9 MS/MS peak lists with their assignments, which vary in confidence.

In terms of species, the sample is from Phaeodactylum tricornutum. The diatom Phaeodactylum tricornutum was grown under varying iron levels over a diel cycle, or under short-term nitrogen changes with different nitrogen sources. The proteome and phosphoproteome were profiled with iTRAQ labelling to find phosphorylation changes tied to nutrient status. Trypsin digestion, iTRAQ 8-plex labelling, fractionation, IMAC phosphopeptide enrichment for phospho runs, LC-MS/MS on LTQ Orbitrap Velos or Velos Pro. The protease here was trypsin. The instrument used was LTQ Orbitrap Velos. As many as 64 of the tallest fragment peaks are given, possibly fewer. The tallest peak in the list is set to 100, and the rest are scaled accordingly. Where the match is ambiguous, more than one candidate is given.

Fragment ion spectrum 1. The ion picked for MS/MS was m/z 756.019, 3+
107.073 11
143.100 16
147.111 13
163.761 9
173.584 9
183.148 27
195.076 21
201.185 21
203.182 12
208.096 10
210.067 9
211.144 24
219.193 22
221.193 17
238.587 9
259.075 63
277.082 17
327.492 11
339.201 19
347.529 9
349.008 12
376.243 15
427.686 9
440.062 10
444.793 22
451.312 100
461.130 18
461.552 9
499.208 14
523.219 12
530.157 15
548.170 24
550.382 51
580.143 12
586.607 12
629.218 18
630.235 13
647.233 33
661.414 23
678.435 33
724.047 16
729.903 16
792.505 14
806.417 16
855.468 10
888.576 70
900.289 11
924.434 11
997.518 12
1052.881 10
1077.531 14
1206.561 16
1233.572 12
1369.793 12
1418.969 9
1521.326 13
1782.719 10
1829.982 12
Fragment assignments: y1 (451.312), y5 (888.576), b2-H2O (259.075), y2 (550.382), y3 (678.435), b6-H3PO4 (647.233), internal PL-CO (183.148), b5-H3PO4 (548.170), internal PL (211.144), y3-NH3 (661.414), y5^2 (444.793), internal PLQ (339.201), b4-H3PO4 (461.130), b2 (277.082)
Proposed sequence: (ac)-SM(ox)S(ph)DSVSEASSATPLQVK(itraq8) (35%); else (ac)-SM(ox)SDS(ph)VSEASSATPLQVK(itraq8) (25%); else (ac)-SM(ox)SDSVSEASS(ph)ATPLQVK(itraq8) (5%); else (ac)-SM(ox)SDSVSEAS(ph)SATPLQVK(itraq8) (5%)
Too few site-determining ions to place the modification firmly.

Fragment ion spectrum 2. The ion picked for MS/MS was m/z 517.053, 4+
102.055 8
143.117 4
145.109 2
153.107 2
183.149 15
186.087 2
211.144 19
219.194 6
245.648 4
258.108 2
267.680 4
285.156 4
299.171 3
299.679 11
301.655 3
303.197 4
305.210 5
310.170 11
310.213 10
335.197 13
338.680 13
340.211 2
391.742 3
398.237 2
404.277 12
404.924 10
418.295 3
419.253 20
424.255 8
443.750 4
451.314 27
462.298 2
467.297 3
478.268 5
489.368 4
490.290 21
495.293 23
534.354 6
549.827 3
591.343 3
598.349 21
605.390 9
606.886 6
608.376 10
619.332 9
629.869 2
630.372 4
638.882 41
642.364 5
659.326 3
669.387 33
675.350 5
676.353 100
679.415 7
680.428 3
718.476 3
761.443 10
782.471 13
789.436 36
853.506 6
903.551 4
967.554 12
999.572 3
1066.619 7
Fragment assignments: b4 (676.353), y9^2 (638.882), b5 (789.436), y3 (669.387), y1 (451.314), internal PLVNA (495.293), b2 (490.290), y2 (598.349), b1 (419.253), internal LP (211.144), internal LP-CO (183.149), y3^2 (335.197), y4 (782.471), y6 (967.554), y2^2 (299.679), internal PLV (310.213), internal PLVNAL (608.376), a5 (761.443), b3 (619.332), y3-CH4SO (605.390), internal PLVN (424.255), immonium E (102.055), y7 (1066.619), y5 (853.506), y2-CH4SO (534.354), tag ion (305.210), y2-CH4SO^2 (267.680), internal VNA (285.156), y3-CH4SO^2 (303.197), y9-NH3^2 (630.372), y6-CH4SO (903.551), y4-CH4SO (718.476), b7 (999.572), a3 (591.343), y4^2 (391.742), b4-NH3 (659.326), internal NAL (299.171), internal LVNA (398.237), internal AEG (258.108), internal NA (186.087), a2 (462.298)
Proposed sequence: (itraq8)-NAEGLPLVNALAM(ox)K(itraq8) (99%)
Modifications: an iTRAQ 8-plex tag on the N-terminus, oxidation on M13 and an iTRAQ 8-plex tag on K14

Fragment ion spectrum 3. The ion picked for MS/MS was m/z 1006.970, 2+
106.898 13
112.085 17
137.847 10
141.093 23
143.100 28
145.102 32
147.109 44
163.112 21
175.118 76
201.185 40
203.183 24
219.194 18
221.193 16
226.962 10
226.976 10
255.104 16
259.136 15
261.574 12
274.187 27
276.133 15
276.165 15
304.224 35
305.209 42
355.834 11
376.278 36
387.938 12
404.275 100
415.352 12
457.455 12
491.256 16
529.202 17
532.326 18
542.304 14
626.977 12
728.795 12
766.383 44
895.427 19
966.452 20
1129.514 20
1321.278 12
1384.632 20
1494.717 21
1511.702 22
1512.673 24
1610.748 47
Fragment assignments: b1 (404.275), y1 (175.118), y6 (766.383), tag ion (305.209), a1 (376.278), y13-H3PO4 (1511.702), y8 (966.452), y9 (1129.514), y7 (895.427), b2 (532.326), immonium R-NH3 (112.085), y4 (491.256), y2-NH3 (259.136), y2 (276.165)
Proposed sequence: (itraq8)-VQS(ph)GQYAEFQQSTR (99%)
Modifications: an iTRAQ 8-plex tag on the N-terminus and phosphorylation on S3

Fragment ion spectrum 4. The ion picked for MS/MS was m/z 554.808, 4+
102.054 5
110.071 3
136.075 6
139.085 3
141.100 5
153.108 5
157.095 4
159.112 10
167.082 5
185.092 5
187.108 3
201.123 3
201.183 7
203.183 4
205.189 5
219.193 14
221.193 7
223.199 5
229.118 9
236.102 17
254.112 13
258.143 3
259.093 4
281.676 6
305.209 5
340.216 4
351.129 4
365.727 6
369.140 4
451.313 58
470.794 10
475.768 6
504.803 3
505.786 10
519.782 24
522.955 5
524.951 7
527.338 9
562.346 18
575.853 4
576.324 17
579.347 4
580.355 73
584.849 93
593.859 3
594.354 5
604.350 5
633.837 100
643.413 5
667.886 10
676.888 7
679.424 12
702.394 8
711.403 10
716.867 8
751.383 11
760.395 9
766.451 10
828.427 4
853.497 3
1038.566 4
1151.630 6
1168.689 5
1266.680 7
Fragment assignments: b8^2 (633.837), b8-H3PO4^2 (584.849), y2 (580.355), y1 (451.313), b6^2 (519.782), y2-H2O (562.346), b7^2 (576.324), y3 (679.424), b6-H3PO4^2 (470.794), internal SV-CO (159.112), y4 (766.451), b7-H3PO4^2 (527.338), internal LD (229.118), b11-H2O^2 (760.395), b10-H2O^2 (716.867), b10-H3PO4^2 (676.888), b8 (1266.680), b4-H3PO4^2 (365.727), y2-H2O^2 (281.676), y6^2 (475.768), b7 (1151.630), b8-H3PO4 (1168.689), tag ion (305.209), immonium E (102.054), internal PS-H2O (167.082), internal PS (185.092), b3-H2O (643.413), b6 (1038.566), b4 (828.427), y3^2 (340.216), internal PS-CO (157.095), internal LS (201.123), internal SV (187.108), y5 (853.497)
Proposed sequence: (itraq8)-RLSS(ph)PLLDPSSVEK(itraq8) (80%); else (itraq8)-RLS(ph)SPLLDPSSVEK(itraq8) (15%)
Too few site-determining ions to place the modification firmly.

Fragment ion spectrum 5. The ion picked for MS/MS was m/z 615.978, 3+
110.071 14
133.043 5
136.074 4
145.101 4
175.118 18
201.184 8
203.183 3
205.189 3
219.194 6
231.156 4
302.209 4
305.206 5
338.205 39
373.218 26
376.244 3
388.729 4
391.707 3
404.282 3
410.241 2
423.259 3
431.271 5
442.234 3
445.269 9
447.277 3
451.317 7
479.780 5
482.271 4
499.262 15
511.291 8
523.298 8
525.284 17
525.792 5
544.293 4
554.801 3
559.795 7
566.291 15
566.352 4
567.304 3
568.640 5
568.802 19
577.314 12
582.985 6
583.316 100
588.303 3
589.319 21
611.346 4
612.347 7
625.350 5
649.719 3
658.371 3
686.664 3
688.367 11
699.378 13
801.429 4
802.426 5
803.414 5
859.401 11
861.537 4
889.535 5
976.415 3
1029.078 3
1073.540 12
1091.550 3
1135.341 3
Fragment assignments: precursor-H3PO4^3 (583.316), b3^2 (338.205), y3 (373.218), b7^2 (568.802), y1 (175.118), b6^2 (525.284), y5-H3PO4 (499.262), y7-H3PO4 (699.378), y10-H3PO4 (1073.540), b10-H3PO4^2 (688.367), y8-H3PO4 (859.401), b5^2 (445.269), y6-H3PO4 (612.347), b7-H2O^2 (559.795), b5 (889.535), b8^2 (625.350), immonium C(cam) (133.043), b4^2 (388.729), b1^2 (231.156), a5 (861.537), y4-H3PO4 (442.234), b3-NH3 (658.371)
Proposed sequence: (itraq8)-RVDTLC(cam)SLGS(ph)PTR (99%)
Modifications: an iTRAQ 8-plex tag on the N-terminus, carbamidomethylation on C6 and phosphorylation on S10

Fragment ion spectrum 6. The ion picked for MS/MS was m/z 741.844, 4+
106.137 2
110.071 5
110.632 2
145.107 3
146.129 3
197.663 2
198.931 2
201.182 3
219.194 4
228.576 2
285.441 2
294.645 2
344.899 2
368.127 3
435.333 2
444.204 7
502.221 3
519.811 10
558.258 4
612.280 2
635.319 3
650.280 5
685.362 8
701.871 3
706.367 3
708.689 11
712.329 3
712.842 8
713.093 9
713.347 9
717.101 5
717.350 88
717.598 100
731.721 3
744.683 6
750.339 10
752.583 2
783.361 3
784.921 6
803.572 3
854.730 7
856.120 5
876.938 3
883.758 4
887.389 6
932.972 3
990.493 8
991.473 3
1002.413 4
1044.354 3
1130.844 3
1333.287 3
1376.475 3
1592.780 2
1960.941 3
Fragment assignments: precursor-H3PO4^4+i (717.598), precursor-H3PO4^4 (717.350), y6 (750.339), b3^2 (519.811), b12-H3PO4^2 (990.493), y7^2 (444.204), y7 (887.389), immonium H (110.071), y11-H3PO4^2 (650.280), y8 (1002.413), y9^2 (558.258), b11-H3PO4^2 (932.972), y5 (635.319)
Proposed sequence: (itraq8)-WK(itraq8)DQTANDDS(ph)LDHDDIMTR (85%)
Modifications: an iTRAQ 8-plex tag on the N-terminus, an iTRAQ 8-plex tag on K2 and phosphorylation on S10

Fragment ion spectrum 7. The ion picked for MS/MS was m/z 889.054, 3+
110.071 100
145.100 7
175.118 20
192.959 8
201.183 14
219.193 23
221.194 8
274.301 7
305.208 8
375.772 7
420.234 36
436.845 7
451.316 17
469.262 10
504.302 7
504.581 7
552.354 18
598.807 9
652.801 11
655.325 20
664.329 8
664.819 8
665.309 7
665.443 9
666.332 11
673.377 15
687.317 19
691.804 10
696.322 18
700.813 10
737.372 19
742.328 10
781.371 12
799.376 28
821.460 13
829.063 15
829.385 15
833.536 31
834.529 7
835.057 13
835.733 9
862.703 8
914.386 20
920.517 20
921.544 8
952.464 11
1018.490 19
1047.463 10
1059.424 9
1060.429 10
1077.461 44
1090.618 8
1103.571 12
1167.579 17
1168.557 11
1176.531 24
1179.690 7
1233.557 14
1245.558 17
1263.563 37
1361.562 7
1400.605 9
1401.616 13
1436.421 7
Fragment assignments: immonium H (110.071), y9-H3PO4 (1077.461), y11-H3PO4 (1263.563), b1 (420.234), y7-H3PO4 (799.376), y10-H3PO4 (1176.531), y15^2 (914.386), y1 (175.118), b10-H2O^2 (687.317), b4 (737.372), b10^2 (696.322), b8 (1167.579), b4-CH4SO (673.377), y12-H3PO4+i (1401.616), b6 (952.464), b3 (666.332), b9^2 (652.801), y3 (469.262), y12-H3PO4^2 (700.813), y12-H3PO4 (1400.605), tag ion (305.208), y11 (1361.562)
Proposed sequence: (itraq8)-DM(ox)VATNNTHSVYDSS(ph)SSFFR (30%); else (itraq8)-DM(ox)VATNNTHSVYDSSS(ph)SFFR (25%); else (itraq8)-DM(ox)VATNNTHSVYDS(ph)SSSFFR (25%); else (itraq8)-DM(ox)VATNNTHSVYDSSSS(ph)FFR (20%)
Too few site-determining ions to place the modification firmly.

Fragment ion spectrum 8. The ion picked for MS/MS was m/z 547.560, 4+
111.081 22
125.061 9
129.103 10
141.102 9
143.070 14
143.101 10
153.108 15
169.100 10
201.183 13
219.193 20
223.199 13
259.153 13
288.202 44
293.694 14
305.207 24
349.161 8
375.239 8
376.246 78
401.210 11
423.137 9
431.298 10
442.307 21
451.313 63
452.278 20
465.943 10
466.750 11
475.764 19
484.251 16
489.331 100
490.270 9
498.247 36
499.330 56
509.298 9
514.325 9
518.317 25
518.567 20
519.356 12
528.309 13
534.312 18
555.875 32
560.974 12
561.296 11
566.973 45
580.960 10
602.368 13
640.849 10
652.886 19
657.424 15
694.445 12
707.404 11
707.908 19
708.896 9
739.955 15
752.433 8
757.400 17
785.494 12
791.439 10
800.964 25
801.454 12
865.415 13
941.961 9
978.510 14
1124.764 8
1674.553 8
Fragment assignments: b2 (489.331), b1 (376.246), y12^3 (566.973), y2 (288.202), y12-H3PO4^2 (800.964), y6^2 (518.317), y9-H3PO4^2 (652.886), y10-NH3^2 (757.400), b4 (657.424), y8-H3PO4^2 (602.368), b5 (785.494), y4 (490.270), y11-H3PO4^2 (752.433)
Proposed sequence: (itraq8)-ALPAQTS(ph)VK(itraq8)LSDLR (90%); else (itraq8)-ALPAQTSVK(itraq8)LS(ph)DLR (5%)
Too few site-determining ions to place the modification firmly.
Modifications: an iTRAQ 8-plex tag on the N-terminus, phosphorylation on S7 and an iTRAQ 8-plex tag on K9

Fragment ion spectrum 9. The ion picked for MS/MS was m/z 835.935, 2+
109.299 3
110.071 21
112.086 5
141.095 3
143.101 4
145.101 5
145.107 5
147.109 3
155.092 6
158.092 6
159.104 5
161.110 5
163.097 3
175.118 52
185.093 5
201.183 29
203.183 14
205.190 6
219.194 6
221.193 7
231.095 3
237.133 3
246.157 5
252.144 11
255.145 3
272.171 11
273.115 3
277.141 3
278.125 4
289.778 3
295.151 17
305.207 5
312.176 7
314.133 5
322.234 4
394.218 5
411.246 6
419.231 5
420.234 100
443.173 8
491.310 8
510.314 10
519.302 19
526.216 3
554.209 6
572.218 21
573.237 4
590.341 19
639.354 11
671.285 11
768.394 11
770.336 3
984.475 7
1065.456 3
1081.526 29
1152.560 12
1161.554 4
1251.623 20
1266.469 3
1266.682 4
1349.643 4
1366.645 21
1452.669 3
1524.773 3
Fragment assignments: b1 (420.234), y1 (175.118), y9 (1081.526), internal PSEEE (572.218), immonium H (110.071), y11 (1251.623), b2 (519.302), b3 (590.341), y2-NH3 (295.151), y10 (1152.560), internal PSEEEV (671.285), y6 (768.394), y5 (639.354), y4 (510.314), a2 (491.310), internal PSEE (443.173), y8 (984.475), y2 (312.176), y1-NH3 (158.092), y3 (411.246), immonium R-NH3 (112.086), internal PS (185.093), y3-NH3 (394.218), internal PSE (314.133), b8 (1161.554), internal VH (237.133)
Proposed sequence: (itraq8)-DVAPSEEEVVHR (99%)
Modifications: an iTRAQ 8-plex tag on the N-terminus